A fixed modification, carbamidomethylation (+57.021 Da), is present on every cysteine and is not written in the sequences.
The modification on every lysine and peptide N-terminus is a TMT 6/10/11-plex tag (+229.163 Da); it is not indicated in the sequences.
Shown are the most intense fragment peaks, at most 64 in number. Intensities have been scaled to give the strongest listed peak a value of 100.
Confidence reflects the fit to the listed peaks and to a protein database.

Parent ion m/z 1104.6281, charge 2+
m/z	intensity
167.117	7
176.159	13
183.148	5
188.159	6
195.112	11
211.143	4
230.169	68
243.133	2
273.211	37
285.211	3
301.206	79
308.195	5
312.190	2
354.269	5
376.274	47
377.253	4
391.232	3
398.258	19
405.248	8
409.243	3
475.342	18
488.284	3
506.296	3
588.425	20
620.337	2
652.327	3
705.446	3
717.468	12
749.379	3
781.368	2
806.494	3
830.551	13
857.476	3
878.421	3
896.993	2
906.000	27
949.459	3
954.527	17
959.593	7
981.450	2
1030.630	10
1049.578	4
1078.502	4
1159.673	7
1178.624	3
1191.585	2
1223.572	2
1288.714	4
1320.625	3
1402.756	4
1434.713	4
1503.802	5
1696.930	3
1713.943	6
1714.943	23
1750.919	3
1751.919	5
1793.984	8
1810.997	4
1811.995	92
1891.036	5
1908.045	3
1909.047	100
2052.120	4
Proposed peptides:
#1 APPPLTNEEAELELVK (0.99)
Modifications: only the fixed ones
Elemental formula: C94[13C]8H168N20[15N]2O31
Error: -1.7 ppm
Explained intensity: 61%
Bonds covered: 14 of 15
Fragment assignments: b1+ = 301.206; tag ion = 230.169; y1+ = 376.274; a1+ = 273.211; y14++ = 906.000; y3+ = 588.425; b2+ = 398.258; y2+ = 475.342; y15++ = 954.527; y5+ = 830.551; y4+ = 717.468; PP internal = 195.112; y7+ = 1030.630; PPPL internal = 405.248; PP-CO internal = 167.117; y6+ = 959.593; y8+ = 1159.673; y13+ = 1713.943; PPL internal = 308.195; y11+ = 1503.802; PL-CO internal = 183.148; y9+ = 1288.714; y10+ = 1402.756; y14+ = 1810.997; b8+ = 1049.578; PL internal = 211.143; PPPLT internal = 506.296; b5+ = 705.446; b9+ = 1178.624; y15+ = 1908.045; PPLTNE internal = 652.327; b6+ = 806.494; PPLT internal = 409.243; y13++ = 857.476; PLT internal = 312.190; PPPLTN internal = 620.337; y14-H2O++ = 896.993; EL internal = 243.133

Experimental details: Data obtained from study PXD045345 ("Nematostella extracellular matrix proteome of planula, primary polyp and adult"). The sample derives from Nematostella vectensis. Experimental condition: material: decellularized mesoglea (extracellular matrix). The proteins had been digested by trypsin. Spectrometer: Q Exactive.